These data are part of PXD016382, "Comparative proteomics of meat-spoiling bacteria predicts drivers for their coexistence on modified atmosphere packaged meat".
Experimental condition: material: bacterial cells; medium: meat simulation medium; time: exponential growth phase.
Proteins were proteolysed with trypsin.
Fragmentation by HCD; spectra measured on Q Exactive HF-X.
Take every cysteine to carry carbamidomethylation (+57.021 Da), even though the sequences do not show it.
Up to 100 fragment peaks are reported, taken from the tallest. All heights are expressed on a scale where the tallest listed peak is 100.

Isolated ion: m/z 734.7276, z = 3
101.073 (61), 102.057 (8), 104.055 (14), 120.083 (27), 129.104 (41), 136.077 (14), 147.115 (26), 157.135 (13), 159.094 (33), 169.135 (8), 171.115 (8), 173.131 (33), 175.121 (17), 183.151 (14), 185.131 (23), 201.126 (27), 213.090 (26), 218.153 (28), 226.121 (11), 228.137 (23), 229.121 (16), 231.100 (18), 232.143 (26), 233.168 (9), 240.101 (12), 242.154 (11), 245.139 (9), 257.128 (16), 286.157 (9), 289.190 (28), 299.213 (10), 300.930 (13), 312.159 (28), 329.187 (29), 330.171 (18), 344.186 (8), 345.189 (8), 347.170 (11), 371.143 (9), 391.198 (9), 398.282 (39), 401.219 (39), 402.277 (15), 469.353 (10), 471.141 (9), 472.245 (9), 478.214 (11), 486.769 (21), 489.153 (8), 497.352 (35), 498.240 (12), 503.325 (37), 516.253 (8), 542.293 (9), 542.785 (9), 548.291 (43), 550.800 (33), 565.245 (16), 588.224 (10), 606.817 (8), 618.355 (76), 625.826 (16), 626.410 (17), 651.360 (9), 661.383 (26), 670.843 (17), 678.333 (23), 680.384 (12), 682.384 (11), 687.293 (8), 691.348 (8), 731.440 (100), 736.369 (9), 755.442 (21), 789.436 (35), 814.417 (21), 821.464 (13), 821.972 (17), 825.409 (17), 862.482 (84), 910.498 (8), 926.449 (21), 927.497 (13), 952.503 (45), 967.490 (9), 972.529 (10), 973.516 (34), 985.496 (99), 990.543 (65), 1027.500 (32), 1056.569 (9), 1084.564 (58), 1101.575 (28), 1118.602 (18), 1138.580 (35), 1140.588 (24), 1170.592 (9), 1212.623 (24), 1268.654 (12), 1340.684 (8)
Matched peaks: 147.115 y1 +K, 218.153 y2 +A, 289.190 y3 +A, 402.277 y4 +L, 503.325 y5 +T, 618.355 y6 +D, 731.440 y7 +I, 862.482 y8 +M, 990.543 y9 +Q, 1118.602 y10 +Q, 299.213 b3 +KVA, 398.282 b4 +V, 497.352 b5 +V, 755.442 b7 +EE, 985.496 b9 +N[+0.9840]D, 1084.564 b10 +V, 542.785 b10²⁺, 1212.623 b11 +Q, 606.817 b11²⁺, 1340.684 b12 +Q, 670.843 b12²⁺, 736.369 b13²⁺ +M, 129.104 y1-H2O, 201.126 y2-NH3, 972.529 y9-H2O, 973.516 y9-NH3, 486.769 y9-H2O²⁺, 1101.575 y10-NH3, 550.800 y10-H2O²⁺, 967.490 b9-H2O, 469.353 a5, 1056.569 a10, 157.135 int LA-CO, 171.115 int VA, 185.131 int LA, 228.137 int VQ, 229.121 int VE, 257.128 int QQ, 312.159 int IDT-H2O, 330.171 int IDT, 489.153 int EEN[+0.9840]D, 101.073 immonium Q, 102.057 immonium E, 104.055 immonium M
Top candidate: KVAVVEEN[+0.9840]DVQQMIDTLAAK
Estimated probability: 0.98
Molecular formula: C94H160N24O34S
Mass error: +16.3 ppm
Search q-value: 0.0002
Organism: Carnobacterium maltaromaticum
Residues whose order the peaks leave open: K1-A3, N8-D9